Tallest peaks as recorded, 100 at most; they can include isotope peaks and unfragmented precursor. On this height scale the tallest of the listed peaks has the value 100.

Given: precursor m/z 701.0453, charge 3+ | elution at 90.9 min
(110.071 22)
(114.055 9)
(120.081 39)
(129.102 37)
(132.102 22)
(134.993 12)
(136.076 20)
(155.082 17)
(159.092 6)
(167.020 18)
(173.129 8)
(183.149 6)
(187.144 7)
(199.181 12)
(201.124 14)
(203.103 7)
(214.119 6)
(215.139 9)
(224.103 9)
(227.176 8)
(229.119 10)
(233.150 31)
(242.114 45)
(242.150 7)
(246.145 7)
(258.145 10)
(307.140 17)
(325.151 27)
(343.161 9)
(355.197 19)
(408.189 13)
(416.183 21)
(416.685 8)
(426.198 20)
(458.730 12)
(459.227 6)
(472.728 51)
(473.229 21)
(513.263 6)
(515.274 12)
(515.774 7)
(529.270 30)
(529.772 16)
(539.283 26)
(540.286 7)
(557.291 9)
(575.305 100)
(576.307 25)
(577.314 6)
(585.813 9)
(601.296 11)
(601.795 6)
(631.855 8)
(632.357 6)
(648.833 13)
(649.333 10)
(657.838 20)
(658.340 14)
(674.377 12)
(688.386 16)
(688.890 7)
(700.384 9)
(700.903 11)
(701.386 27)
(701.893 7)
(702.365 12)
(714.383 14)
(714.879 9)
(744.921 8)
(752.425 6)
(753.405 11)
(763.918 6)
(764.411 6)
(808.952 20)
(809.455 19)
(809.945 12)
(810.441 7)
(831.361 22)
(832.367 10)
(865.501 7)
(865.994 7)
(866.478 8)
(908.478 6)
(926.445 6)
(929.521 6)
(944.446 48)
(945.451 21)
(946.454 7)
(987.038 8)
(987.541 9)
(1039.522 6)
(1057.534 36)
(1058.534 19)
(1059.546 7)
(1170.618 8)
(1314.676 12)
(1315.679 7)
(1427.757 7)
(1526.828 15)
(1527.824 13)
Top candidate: HKESSFDIILSGLVPGSTTL [0.99]
PTMs: none | Chemical formula: C94H153N23O31 | Calculated monoisotopic mass: 2100.1103 Da | Error: +1.8 ppm | Explained intensity: 62% | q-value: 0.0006 | From protein: Anamorsin (CIAPIN1, Q6FI81) | Location: 55-74 | Observed mass: 2100.114 Da | Stretches of unproven order: H1-D7, S11-G12, P15-T18
Ion assignments:
m/z 132.10: y1+
m/z 233.15: y2+
m/z 575.31: y6+
m/z 674.38: y7+
m/z 831.36: b7+
m/z 416.18: b7++
m/z 944.45: b8+
m/z 472.73: b8++
m/z 1057.53: b9+
m/z 529.27: b9++
m/z 1170.62: b10+
m/z 585.81: b10++
m/z 1314.68: b12+
m/z 657.84: b12++
m/z 1427.76: b13+
m/z 714.38: b13++
m/z 1526.83: b14+
m/z 763.92: b14++
m/z 215.14: y2-H2O+
m/z 557.29: y6-H2O+
m/z 926.45: b8-H2O+
m/z 1039.52: b9-H2O+
m/z 648.83: b12-H2O++
m/z 155.08: int PG
m/z 173.13: int LS-CO
m/z 199.18: int II-CO
m/z 201.12: int LS
m/z 203.10: int TT
m/z 224.10: int PGS-H2O
m/z 227.18: int II
m/z 229.12: int DI
m/z 242.11: int PGS
m/z 258.15: int KE
m/z 343.16: int PGST
m/z 110.07: Imm-H
m/z 120.08: Imm-F
m/z 416.69: b7++ M+1
m/z 473.23: b8++ M+1
m/z 529.77: b9++ M+1
m/z 576.31: y6+ M+1
m/z 577.31: y6+ M+2
m/z 649.33: b12-H2O++ M+1
m/z 658.34: b12++ M+1
m/z 714.88: b13++ M+1
m/z 832.37: b7+ M+1
m/z 945.45: b8+ M+1
m/z 946.45: b8+ M+2
m/z 1058.53: b9+ M+1
m/z 1059.55: b9+ M+2
m/z 1315.68: b12+ M+1
m/z 1527.82: b14+ M+1

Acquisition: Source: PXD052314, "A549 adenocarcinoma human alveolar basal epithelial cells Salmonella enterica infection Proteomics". Species listed for the study: Escherichia coli and Homo sapiens. Digestion: none; peptides measured without protease treatment. Peptides were fragmented with HCD and the spectra were recorded on Orbitrap Exploris 480.